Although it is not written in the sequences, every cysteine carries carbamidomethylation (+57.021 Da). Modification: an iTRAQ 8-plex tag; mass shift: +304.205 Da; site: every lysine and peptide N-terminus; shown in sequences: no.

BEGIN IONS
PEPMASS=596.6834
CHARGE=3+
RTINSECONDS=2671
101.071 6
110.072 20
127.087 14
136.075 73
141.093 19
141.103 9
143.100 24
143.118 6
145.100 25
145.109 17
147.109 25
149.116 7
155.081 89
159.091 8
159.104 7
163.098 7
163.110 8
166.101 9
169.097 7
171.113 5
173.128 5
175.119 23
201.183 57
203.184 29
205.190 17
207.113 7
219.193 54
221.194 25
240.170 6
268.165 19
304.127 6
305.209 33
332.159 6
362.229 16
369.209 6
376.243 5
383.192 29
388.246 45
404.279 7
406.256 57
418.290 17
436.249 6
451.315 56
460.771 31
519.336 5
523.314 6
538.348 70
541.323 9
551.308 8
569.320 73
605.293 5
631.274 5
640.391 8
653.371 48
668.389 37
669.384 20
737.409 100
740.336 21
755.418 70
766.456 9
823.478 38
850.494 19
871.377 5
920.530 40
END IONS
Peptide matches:
1. TYVSIPGLDSK | 99%
Chemical formula: C67[13C]14H134N18[15N]2O24; Theoretical neutral mass: 1787.0290 Da; Share of listed intensity explained: 61%; Bonds covered: 10 of 10; Measured neutral mass: 1787.028 Da; Order not fixed by the main ion series: none
Peaks accounted for: 127.09 -> int PG-CO | 136.08 -> imm(Y) | 143.12 -> int GL-CO | 155.08 -> int PG | 171.11 -> int GL | 268.17 -> int IPG | 305.21 -> intact tag | 383.19 -> int PGLD | 406.26 -> b1 | 451.32 -> y1 | 460.77 -> y6(2+) | 538.35 -> y2 | 541.32 -> a2 | 551.31 -> b2-H2O | 569.32 -> b2 | 640.39 -> a3 | 653.37 -> y3 | 668.39 -> b3 | 737.41 -> b4-H2O | 755.42 -> b4 | 766.46 -> y4 | 823.48 -> y5 | 850.49 -> b5-H2O | 920.53 -> y6

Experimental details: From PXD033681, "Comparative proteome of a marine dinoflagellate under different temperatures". The sample was taken from Prorocentrum donghaiense. The digest was prepared with trypsin. Instrument and fragmentation method: Q Exactive, HCD.